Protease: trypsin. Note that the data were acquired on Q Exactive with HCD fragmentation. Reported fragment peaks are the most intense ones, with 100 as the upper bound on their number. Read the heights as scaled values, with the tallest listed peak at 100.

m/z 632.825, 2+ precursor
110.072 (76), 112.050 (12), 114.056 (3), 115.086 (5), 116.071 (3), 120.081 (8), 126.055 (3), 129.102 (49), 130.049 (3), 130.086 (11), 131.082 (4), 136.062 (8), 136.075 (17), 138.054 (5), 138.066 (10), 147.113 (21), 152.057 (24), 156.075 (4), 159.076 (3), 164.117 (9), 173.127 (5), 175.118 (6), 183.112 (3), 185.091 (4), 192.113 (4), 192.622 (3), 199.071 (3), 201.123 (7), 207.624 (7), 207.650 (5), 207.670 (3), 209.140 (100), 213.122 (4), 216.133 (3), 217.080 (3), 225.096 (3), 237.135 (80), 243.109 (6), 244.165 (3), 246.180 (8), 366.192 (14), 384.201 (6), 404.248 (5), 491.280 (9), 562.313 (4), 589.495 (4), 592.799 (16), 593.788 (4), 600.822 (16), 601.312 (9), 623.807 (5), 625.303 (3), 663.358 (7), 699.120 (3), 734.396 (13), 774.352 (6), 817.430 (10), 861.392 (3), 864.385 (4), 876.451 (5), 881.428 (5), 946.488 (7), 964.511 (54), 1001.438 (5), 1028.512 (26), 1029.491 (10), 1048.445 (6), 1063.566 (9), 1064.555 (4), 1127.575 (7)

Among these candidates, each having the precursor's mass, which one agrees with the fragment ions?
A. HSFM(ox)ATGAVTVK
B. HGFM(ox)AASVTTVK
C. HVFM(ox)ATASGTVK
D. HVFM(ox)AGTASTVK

HVFM(ox)ATASGTVK (C).

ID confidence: 0.99
Interpreted peaks: 110.07 imm H, 120.08 imm F, 129.10 y1-H2O, 130.09 y1-NH3, 131.08 internal-AS-CO, 147.11 y1, 159.08 internal-AS, 173.13 internal-TV-CO, 183.11 internal-TV-H2O, 201.12 internal-TV, 209.14 a2, 237.14 b2, 246.18 y2, 366.19 b3-H2O, 384.20 b3, 404.25 y4, 491.28 y5, 562.31 y6, 600.82 parent-CH4SO++, 623.81 parent-H2O++, 663.36 y7, 734.40 y8, 774.35 b7, 861.39 b8, 881.43 y9, 1001.44 b10-H2O, 1028.51 y10, 1063.57 y11-CH4SO, 1127.58 y11